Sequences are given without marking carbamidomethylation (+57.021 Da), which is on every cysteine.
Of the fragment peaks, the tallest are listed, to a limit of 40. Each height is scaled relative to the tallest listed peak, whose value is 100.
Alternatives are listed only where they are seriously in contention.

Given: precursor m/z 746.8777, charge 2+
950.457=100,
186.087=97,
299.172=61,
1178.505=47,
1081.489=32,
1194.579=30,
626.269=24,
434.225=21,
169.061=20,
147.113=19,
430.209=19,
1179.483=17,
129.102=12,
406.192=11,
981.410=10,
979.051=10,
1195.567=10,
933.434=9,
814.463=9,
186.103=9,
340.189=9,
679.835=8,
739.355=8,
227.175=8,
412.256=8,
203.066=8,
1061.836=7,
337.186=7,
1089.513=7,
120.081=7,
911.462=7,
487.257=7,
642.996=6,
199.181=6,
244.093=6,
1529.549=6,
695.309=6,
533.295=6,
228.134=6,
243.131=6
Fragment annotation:
* 147.113 = y1
* 406.192 = y4
* 626.269 = y6
* 739.355 = y7
* 950.457 = y9
* 1081.489 = y10
* 1194.579 = y11
* 186.087 = b2
* 299.172 = b3
* 412.256 = b4
* 129.102 = y1-18
* 933.434 = y9-17
* 169.061 = b2-17
* 199.181 = internal IL-28
* 203.066 = internal SN(+0.98)
* 227.175 = internal IL
* 228.134 = internal NI
Peptide: GQILMPNIGYGSN(+0.98)K [99%]
Matched intensity: 65% | Protein: Large ribosomal subunit protein eL32 (RPL32, P62910) | Protein positions: 51-64 | Taxon: Homo sapiens | Precursor neutral mass: 1491.741 Da

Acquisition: The biological material was derived from Homo sapiens. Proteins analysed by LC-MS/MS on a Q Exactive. Recorded for this sample: method: Q Exactive, LC-MS/MS. Digestion of the proteins employed trypsin. Fragmentation was done with HCD.